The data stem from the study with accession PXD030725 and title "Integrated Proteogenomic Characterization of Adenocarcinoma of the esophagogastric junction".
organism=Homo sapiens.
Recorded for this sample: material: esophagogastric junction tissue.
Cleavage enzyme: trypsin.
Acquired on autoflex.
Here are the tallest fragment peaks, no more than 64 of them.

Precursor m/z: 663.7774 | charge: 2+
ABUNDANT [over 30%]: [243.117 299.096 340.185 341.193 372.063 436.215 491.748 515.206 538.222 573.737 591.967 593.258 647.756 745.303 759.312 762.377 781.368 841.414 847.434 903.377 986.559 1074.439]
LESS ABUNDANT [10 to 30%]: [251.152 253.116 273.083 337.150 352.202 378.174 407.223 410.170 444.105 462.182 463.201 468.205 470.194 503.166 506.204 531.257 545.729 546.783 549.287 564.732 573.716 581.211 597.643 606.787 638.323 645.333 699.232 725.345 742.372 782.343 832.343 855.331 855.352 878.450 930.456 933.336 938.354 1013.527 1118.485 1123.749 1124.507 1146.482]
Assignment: GYGLC(cam)HGSAGNAY - 0.45; or something unlisted - 0.55
Fragment matches: 1074.439 b11 | 745.303 b7 | 759.312 y8-NH3 | 903.377 b9 | 832.343 b8 | 253.116 y2 | 564.732 b12-NH3++